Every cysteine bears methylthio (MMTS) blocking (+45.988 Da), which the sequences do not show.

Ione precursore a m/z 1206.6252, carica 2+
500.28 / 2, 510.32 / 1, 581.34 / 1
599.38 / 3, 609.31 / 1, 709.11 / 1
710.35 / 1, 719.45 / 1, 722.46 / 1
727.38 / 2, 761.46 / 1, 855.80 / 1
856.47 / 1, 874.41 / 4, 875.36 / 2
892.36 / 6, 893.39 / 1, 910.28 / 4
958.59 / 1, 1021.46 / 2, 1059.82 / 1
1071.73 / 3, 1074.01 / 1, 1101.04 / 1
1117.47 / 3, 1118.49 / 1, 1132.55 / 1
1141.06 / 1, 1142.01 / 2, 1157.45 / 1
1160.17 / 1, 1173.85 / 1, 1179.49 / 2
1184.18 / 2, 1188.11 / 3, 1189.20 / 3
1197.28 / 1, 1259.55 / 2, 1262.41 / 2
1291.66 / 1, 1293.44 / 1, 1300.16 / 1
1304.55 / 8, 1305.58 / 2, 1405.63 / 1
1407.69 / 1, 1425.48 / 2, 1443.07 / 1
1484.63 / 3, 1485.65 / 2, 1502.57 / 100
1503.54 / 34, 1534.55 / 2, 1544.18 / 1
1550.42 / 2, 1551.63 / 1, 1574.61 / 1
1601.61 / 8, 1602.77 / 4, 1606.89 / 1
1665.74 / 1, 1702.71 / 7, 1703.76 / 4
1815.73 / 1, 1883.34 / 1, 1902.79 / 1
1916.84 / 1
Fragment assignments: 1304.55 y12 | 1502.57 y14 +PT | 1601.61 y15 +V | 1702.71 y16 +T | 910.28 b8 | 1484.63 y14-H2O | 892.36 b8-H2O | 893.39 b8-H2O isotope | 1305.58 y12 isotope | 1503.54 y14 isotope | 1602.77 y15 isotope | 1703.76 y16 isotope
Possible peptides:
1. FQSFSLTVPTPADGEILLDFSK, probability 0.99
Modified residues: none; Chemical formula: C112H170N24O35; Precursor mass error: +4.1 ppm; Bonds covered: 4 of 21; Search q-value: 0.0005; Measured neutral mass: 2411.236 Da; Order not fixed by the main ion series: F1-L6, P9-T10, P11-K22

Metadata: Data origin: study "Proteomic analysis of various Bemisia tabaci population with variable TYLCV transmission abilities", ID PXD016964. The biological material was derived from Bemisia tabaci. Sample details: material: whole adult insects; medium: cotton seedlings. The sample was digested using trypsin. The mass spectrometer used for acquisition was LTQ Orbitrap Velos. Fragment m/z values are accurate only to about 0.5.